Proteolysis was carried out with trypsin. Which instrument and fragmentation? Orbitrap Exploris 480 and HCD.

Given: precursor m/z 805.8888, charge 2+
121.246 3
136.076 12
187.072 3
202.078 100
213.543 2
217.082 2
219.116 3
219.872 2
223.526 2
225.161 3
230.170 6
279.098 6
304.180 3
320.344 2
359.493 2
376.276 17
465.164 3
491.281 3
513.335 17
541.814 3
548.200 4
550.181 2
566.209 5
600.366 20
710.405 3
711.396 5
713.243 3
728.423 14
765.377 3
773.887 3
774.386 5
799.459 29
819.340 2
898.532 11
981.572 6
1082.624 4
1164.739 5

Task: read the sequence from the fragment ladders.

Precursor neutral mass is 1609.763 Da (m/z 805.8888, charge state 2+).

Reading from the C-terminal end, the y series starts at water plus a proton (19.018):
y1 376.276: +357.258 = K(+229.16)
y2 513.335: +137.059 = H
y3 600.366: +87.031 = S
y4 728.423: +128.057 = Q
y5 799.459: +71.036 = A
y6 898.532: +99.073 = V
Subtract the last y ion from the whole peptide (MH+): 712.24 = an unread stretch

b series, N-terminal residue first, counted from a proton (1.007):
b(n) 187.072: +186.065 = a gap that fits W, or A + D, or E + G (order open)
b(n) 465.164: +278.092 = a gap that fits D + Y, or F + M, or M + M(+15.99) (order open)
b(n) 566.209: +101.045 = T
b(n) 713.243: +147.034 = M(+15.99)

Sequence with mass gaps: {186.065}{278.092}TM[Oxidation]VAQSHK[TMT6plex].

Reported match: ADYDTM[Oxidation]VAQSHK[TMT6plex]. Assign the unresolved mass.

186.065 = AD (calculated 186.064)
278.092 = YD (calculated 278.090)
Its calculated mass is 1609.761 Da, and the precursor gives 1609.763.

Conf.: high, 99%
Peaks accounted for:
136.076: imm Y
187.072: b2
217.082: int(DT)
230.170: intact tag
279.098: int(DY)
376.276: y1
465.164: b4
513.335: y2
548.200: b5-H2O
566.209: b5
600.366: y3
710.405: y4-H2O
711.396: y4-NH3
713.243: b6
728.423: y4
773.887: p-CH4SO²⁺
774.386: p-CH4SO²⁺+i
799.459: y5
898.532: y6
981.572: y7-CH4SO